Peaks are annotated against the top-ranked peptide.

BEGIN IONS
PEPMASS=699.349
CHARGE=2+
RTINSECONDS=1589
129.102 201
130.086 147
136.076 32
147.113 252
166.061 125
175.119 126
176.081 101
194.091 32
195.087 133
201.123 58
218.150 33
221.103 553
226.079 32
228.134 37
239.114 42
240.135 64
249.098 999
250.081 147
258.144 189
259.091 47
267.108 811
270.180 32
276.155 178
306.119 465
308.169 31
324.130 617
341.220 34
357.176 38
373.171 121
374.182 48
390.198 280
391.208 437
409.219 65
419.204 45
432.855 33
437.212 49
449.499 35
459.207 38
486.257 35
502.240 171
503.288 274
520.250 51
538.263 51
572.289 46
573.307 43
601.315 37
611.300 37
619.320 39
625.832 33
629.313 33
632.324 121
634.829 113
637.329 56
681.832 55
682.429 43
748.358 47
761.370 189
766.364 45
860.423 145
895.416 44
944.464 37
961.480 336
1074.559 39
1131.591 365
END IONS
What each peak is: y1 +K at 147.113, y2 +E at 276.155, y3 +N at 390.198, y4 +L at 503.288, y5 +E at 632.324, y6 +E at 761.370, y7 +V at 860.423, y8 +T at 961.480, y9 +I at 1074.559, y10 +G at 1131.591, y11++ +H at 634.829, b2 +EH at 267.108, b3 +G at 324.130, b4 +I at 437.212, b5 +T at 538.263, b6 +V at 637.329, b7 +E at 766.364, b8 +E at 895.416, y1-H2O at 129.102, y1-NH3 at 130.086, y2-H2O at 258.144, y3-NH3 at 373.171, y4-NH3 at 486.257, y8-NH3 at 944.464, y11-H2O++ at 625.832, b2-H2O at 249.098, b3-H2O at 306.119, b4-H2O at 419.204, b5-H2O at 520.250, b6-H2O at 619.320, b7-H2O at 748.358, a2 at 239.114, a4 at 409.219, internal-HG at 195.087, internal-TV at 201.123, internal-LN at 228.134, internal-EE at 259.091, internal-HGI at 308.169, internal-ELN at 357.176, internal-TVEE at 459.207
Interpretation: EHGITVEELNEK
ID confidence: firm
Modified residues: none; Protein match: Eukaryotic translation initiation factor 2 subunit 1 (eIF2alpha, Q8IBH7); Taxon: Plasmodium falciparum; Residues the ladder does not order: none

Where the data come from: The sample was prepared from Plasmodium falciparum 3D7. Proteolytic enzyme: trypsin. MS used: Q Exactive HF.